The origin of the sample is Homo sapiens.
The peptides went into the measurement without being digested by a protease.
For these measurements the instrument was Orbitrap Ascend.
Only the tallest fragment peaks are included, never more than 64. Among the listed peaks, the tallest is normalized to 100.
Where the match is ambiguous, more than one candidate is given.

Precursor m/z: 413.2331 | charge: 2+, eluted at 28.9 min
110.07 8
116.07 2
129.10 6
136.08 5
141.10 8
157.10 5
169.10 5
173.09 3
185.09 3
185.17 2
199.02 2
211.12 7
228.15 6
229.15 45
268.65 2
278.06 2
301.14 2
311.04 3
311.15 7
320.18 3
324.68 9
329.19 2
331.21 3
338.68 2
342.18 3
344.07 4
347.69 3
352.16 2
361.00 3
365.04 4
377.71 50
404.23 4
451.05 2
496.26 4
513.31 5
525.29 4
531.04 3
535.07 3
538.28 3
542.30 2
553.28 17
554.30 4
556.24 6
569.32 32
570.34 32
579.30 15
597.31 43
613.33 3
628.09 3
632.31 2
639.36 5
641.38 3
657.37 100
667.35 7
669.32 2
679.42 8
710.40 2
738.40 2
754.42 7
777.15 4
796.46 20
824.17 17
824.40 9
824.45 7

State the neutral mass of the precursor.
824.452 Da. Working: subtract the proton mass 1.00728 from the m/z, then multiply by 2.

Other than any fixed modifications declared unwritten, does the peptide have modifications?
No, nothing to report.

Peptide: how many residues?
9 residues.

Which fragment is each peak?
{"116.07": "y1", "141.10": "a2", "169.10": "b2", "173.09": "y2", "320.18": "y7-H2O²⁺", "329.19": "y7²⁺", "377.71": "y8²⁺", "404.23": "prec-H2O²⁺", "513.31": "y5", "570.34": "y6", "639.36": "y7-H2O", "657.37": "y7", "710.40": "b8", "754.42": "y8"}

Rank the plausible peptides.
APSGARLGP (very high)

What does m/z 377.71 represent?
Peak at m/z 377.71, assigned y8²⁺: the last 8 residues (PSGARLGP), charge 2+.

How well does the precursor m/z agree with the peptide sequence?
Expected m/z 413.2325; deviation +1.4 ppm.